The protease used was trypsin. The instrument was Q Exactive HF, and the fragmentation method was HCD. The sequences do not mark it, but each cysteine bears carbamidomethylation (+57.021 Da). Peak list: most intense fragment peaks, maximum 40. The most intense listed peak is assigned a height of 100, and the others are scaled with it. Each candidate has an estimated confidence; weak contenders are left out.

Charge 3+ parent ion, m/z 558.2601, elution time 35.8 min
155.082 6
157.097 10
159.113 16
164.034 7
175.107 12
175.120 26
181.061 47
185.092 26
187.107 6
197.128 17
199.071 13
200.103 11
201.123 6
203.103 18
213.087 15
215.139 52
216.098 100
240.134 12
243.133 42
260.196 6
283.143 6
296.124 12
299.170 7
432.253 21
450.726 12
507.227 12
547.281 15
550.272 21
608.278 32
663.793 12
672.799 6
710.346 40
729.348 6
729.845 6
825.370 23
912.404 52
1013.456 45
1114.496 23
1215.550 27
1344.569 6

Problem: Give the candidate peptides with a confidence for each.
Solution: SQIETTTSDYDREK
Match confidence: 0.99

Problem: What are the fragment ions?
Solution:
432.253: y3
547.281: y4
710.346: y5
825.370: y6
912.404: y7
1013.456: y8
507.227: y8 2+
1114.496: y9
1215.550: y10
608.278: y10 2+
1344.569: y11
672.799: y11 2+
729.348: y12 2+
216.098: b2
663.793: y11-H2O 2+
199.071: b2-NH3
175.107: internal TT-CO
185.092: internal TT-H2O
203.103: internal TT
215.139: internal IE-CO
243.133: internal IE
729.845: y12 2+ 13C

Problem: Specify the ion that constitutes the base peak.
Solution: The peak at m/z 216.098 is assigned to b2, which represents the first 2 residues (SQ), charge 1+.

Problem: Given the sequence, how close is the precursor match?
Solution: m/z calculated: 558.2602. Resulting error: -0.2 ppm.

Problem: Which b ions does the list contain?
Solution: b2.

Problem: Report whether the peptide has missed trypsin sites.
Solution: Yes: after R12 (1 in all).